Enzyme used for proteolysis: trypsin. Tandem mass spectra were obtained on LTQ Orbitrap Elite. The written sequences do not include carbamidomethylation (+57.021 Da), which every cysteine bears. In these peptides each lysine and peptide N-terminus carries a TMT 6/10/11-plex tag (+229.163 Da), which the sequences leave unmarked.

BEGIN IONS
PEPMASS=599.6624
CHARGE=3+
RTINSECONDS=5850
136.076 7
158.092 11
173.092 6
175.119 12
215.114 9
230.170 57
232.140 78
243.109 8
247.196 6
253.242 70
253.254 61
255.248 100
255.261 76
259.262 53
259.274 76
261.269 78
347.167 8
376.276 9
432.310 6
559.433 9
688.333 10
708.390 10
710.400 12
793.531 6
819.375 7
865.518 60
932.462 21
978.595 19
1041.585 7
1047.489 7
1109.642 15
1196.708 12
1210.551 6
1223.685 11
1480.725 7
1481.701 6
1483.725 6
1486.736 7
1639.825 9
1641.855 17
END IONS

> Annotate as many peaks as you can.
175.12 y1 +R, 232.14 y2 +G, 347.17 y3 +N[Deamidated], 688.33 y6 +NQV, 819.38 y7 +M, 932.46 y8 +L, 1047.49 y9 +D, 1210.55 y10 +Y, 865.52 b3 +KYD, 978.60 b4 +L, 1109.64 b5 +M, 1223.69 b6 +N, 158.09 y1-NH3, 215.11 y2-NH3, 559.43 a1, 136.08 Y immonium, 230.17 whole tag

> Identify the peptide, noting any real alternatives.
{"KYDLMNQVN[Deamidated]GR": "99%"}